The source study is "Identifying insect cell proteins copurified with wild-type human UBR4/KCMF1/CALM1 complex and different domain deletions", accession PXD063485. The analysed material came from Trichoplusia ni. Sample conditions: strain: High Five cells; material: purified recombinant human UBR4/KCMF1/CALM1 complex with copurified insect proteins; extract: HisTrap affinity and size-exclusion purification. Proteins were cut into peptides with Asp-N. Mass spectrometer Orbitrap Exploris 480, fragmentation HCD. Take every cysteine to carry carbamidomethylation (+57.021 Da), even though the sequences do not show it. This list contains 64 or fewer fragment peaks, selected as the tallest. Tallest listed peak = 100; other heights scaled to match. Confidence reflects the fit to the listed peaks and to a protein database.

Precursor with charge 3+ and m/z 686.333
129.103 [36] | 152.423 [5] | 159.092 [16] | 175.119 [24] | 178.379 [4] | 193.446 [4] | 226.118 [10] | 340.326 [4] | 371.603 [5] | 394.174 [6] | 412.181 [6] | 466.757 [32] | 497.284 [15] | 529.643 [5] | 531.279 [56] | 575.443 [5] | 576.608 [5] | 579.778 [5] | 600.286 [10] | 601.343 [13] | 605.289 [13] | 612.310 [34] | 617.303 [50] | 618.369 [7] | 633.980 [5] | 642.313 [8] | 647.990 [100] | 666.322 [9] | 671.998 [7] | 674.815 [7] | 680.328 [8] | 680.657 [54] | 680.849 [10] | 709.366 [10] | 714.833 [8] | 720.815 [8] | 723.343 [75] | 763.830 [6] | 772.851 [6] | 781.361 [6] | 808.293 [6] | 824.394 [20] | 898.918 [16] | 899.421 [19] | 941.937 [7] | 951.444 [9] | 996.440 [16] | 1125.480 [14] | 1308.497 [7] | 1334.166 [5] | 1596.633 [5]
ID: DKPRDPDGDEWQSVTRR (very strong, 99%)
Monoisotopic mass: 2055.9722 Da | Intensity explained: 77% | Bonds covered: 11 of 16 | Protein: Eukaryotic translation initiation factor 3 subunit A (LOC113502878, A0A7E5WI27) | Residues: 1164-1180 | Organism: Trichoplusia ni
Ions assigned: 175.119 y1, 618.369 y5, 466.757 y7^2, 531.279 y8^2, 617.303 y10^2, 674.815 y11^2, 723.343 y12^2, 605.289 y15^3, 647.990 y16^3, 497.284 b4, 612.310 b5, 709.366 b6, 824.394 b7, 996.440 b9, 1125.480 b10, 763.830 b13^2, 941.937 b16^2, 601.343 y5-NH3, 714.833 y12-NH3^2, 898.918 y15-NH3^2, 226.118 b2-H2O, 680.328 precursor-H2O^3, 680.657 precursor-NH3^3, 159.092 imm(W), 899.421 y15-NH3^2 isotope